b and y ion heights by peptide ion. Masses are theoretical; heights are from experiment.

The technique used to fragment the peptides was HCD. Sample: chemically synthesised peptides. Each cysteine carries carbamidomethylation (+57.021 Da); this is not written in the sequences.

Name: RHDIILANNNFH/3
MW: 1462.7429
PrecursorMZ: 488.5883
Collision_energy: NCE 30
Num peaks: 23
156.077 190 y1
205.101 140 b3^2
261.643 240 b4^2
294.167 20 b2
303.145 120 y2
318.185 180 b5^2
323.141 10 y5^2
358.659 10 y6^2
374.727 100 b6^2
409.194 619 b3
410.245 20 b7^2
415.201 30 y7^2
417.188 60 y3
522.278 999 b4
524.288 30 b9^2
531.231 110 y4
635.362 799 b5
645.274 280 y5
716.311 420 y6
748.446 150 b6
819.484 40 b7
829.395 240 y7
942.479 30 y8

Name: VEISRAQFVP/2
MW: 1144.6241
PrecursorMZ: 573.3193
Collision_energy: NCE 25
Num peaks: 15
116.071 939 y1
215.139 110 y2
229.118 190 b2
342.202 20 b3
392.719 130 b7^2
466.253 629 b8^2
515.788 190 b9^2
585.336 20 b5
656.373 10 b6
784.431 150 b7
804.436 50 y7
917.520 120 y8
931.500 649 b8
1030.568 999 b9
1046.563 10 y9

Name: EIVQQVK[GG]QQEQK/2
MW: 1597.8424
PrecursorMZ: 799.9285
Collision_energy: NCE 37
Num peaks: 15
147.113 180 y1
243.134 999 b2
275.171 210 y2
342.202 160 b3
404.214 110 y3
451.738 40 y6^2
470.261 240 b4
532.273 300 y4
598.320 210 b5
660.331 450 y5
902.469 809 y6
1001.537 529 y7
1129.596 270 y8
1257.655 120 y9
1356.723 100 y10

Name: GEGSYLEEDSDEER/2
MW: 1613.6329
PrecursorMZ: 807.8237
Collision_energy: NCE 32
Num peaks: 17
175.119 140 y1
187.071 240 b2
244.093 110 b3
304.162 140 y2
331.125 90 b4
433.204 200 y3
494.188 30 b5
548.231 50 y4
607.272 20 b6
635.263 380 y5
750.290 320 y6
879.333 559 y7
1008.375 999 y8
1121.459 779 y9
1284.523 300 y10
1371.555 40 y11
1428.576 110 y12

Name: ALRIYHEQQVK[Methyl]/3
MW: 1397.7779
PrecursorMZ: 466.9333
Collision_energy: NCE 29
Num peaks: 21
161.128 400 y1
260.197 170 y2
341.230 90 b3
377.722 719 b6^2
388.255 190 y3
391.711 340 y6^2
442.243 390 b7^2
454.314 160 b4
473.243 70 y7^2
506.272 300 b8^2
516.314 509 y4
529.785 70 y8^2
570.301 450 b9^2
607.836 190 y9^2
617.377 679 b5
619.836 90 b10^2
645.357 999 y5
664.378 130 y10^2
754.436 310 b6
782.416 140 y6
883.478 60 b7

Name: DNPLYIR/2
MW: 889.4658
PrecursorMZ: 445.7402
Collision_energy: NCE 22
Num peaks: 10
175.119 20 y1
230.077 200 b2
288.203 60 y2
327.130 20 b3
331.205 999 y5^2
388.227 10 y6^2
440.214 10 b4
451.266 190 y3
564.350 80 y4
661.403 599 y5

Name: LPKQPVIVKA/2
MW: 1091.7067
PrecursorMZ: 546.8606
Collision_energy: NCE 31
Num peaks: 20
211.144 140 b2
218.150 639 y2
317.218 200 y3
332.213 80 b6^2
339.239 110 b3
388.755 60 b7^2
430.302 50 y4
438.289 30 b8^2
441.792 250 y8^2
467.298 330 b4
490.319 999 y9^2
502.337 70 b9^2
529.371 40 y5
626.424 529 y6
663.419 260 b6
754.482 160 y7
776.503 390 b7
875.571 519 b8
882.577 340 y8
979.630 180 y9

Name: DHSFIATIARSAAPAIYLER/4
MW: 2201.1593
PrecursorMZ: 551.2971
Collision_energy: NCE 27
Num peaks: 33
175.119 70 y1
253.093 130 b2
290.658 180 y4^2
304.162 110 y2
340.125 50 b3
347.200 70 y5^2
417.246 420 y3
431.245 130 y7^2
447.902 20 b13^3
487.194 50 b4
556.796 20 b10^2
580.309 999 y4
600.278 80 b5
635.831 130 b12^2
659.367 60 y12^2
671.349 849 b13^2
693.393 290 y5
696.385 10 y19^3
715.909 30 y13^2
719.875 80 b14^2
755.394 679 b15^2
764.430 120 y6
766.433 50 y14^2
772.362 30 b7
801.952 20 y15^2
811.936 100 b16^2
861.483 30 y7
885.446 10 b8
956.484 10 b9
1003.557 10 y9
1090.589 20 y10
1270.654 10 b12
1341.691 60 b13

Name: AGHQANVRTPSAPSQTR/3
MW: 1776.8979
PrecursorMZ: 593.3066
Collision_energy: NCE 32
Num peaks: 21
175.119 30 y1
266.125 300 b3
294.659 30 y5^2
394.183 90 b4
417.720 30 b8^2
422.220 30 y8^2
465.220 30 b5
468.244 40 b9^2
550.794 40 y10^2
560.286 20 b11^2
588.310 140 y5
595.805 40 b12^2
600.328 40 y11^2
657.350 170 y12^2
659.347 20 y6
678.332 30 b7
692.868 669 y13^2
756.898 999 y14^2
825.427 40 y15^2
843.432 80 y8
944.480 50 y9

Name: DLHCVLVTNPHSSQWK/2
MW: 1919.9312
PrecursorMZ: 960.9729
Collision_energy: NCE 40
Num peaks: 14
147.113 130 y1
229.118 30 b2
333.192 180 y2
366.177 999 b3
526.208 460 b4
548.283 90 y4
625.276 310 b5
635.315 240 y5
738.360 190 b6
772.374 90 y6
837.429 60 b7
869.426 410 y7
1084.517 80 y9
1183.585 50 y10

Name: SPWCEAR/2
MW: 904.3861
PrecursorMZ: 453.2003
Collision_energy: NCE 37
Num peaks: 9
175.119 230 y1
185.092 160 b2
246.156 400 y2
371.171 20 b3
375.199 170 y3
409.684 120 y6^2
535.229 819 y4
721.309 999 y5
818.361 60 y6